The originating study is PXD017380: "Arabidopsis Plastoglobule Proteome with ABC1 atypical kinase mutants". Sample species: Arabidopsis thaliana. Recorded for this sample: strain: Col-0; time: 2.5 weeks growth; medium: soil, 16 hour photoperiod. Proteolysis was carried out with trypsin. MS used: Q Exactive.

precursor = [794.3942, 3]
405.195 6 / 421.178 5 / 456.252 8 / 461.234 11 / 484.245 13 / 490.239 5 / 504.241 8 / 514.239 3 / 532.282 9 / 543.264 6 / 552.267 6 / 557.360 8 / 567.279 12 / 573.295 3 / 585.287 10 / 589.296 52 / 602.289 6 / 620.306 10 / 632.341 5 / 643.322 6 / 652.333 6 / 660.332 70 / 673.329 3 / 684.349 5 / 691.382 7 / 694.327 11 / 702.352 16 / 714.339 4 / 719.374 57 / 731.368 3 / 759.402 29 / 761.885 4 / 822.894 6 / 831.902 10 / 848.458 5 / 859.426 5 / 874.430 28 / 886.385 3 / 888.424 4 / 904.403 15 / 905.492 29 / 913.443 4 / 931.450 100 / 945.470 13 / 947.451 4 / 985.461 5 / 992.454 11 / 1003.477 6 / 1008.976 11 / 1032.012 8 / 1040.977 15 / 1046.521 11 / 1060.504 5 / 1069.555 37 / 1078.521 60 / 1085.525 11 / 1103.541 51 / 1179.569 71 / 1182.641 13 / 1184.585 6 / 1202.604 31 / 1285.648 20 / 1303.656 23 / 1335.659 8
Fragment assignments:
y10 931.450
y12 1179.569
y7 660.332
y11 1078.521
b6 719.374
y6 589.296
b10 1103.541
b11 1202.604
y8 759.402
y9 874.430
b12 1303.656
b12-H2O 1285.648
b6-NH3 702.352
b8 945.470
internal PETGV 484.245
b10-H2O 1085.525
y4 461.234
b9 1046.521
y17 2+ 831.902
internal PETGVT 585.287
b5 620.306
y14 1335.659
a6 691.382
y17-H2O 2+ 822.894
b10-H2O 2+ 543.264
b12-H2O 2+ 643.322
b12 2+ 652.333
b5-H2O 602.289
y11-H2O 1060.504
y10-H2O 913.443
b17-NH3 2+ 888.424
Call: SKFQEVPETGVTFGDVAGADQAK
How sure: 0.99
Competing matches: none found
Molecular formula: C104H161N27O37
Calculated monoisotopic mass: 2380.1547 Da
Mass error: +2.6 ppm
Matched intensity: 73%
Observed mass: 2380.161 Da